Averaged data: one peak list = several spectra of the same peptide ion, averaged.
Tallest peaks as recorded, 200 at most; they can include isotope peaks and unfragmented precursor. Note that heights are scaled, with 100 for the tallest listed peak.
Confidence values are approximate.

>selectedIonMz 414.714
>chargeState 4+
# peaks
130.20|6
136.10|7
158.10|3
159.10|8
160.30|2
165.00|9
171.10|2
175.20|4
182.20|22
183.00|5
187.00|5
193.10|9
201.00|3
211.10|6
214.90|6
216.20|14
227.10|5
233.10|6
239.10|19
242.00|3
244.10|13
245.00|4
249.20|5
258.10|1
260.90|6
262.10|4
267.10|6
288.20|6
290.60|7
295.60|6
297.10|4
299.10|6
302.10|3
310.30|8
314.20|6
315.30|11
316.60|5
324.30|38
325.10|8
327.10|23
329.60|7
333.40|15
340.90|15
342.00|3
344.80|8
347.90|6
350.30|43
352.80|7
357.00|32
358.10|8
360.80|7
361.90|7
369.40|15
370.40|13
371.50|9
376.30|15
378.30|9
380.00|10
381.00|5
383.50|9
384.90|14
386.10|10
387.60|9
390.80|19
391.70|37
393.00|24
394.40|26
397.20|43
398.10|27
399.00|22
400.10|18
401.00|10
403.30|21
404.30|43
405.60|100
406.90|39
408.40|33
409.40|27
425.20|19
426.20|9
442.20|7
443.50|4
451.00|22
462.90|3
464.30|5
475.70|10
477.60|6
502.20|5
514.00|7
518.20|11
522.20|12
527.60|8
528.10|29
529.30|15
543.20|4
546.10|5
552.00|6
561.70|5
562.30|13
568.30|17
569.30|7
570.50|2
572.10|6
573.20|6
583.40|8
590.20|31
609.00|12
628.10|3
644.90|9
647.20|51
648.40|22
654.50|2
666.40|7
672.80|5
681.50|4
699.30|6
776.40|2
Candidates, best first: {"MSSGNAKIGHPAPNFK": 0.90}
Chemical formula: C72H114N22O21S
Calculated mass: 1654.8250 Da
Explained intensity: 8%
Backbone bonds with an ion: 3 of 15
Taxon: Homo sapiens
Order not shown by the fragments: M1-G4, A6-P13, N14-K16
Ions assigned:
647.20  y12++
408.40  y3
590.20  y11++

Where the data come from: Sampled organism(s): Homo sapiens. Which fragmentation method? CID. Fragment tolerance: 0.5 m/z.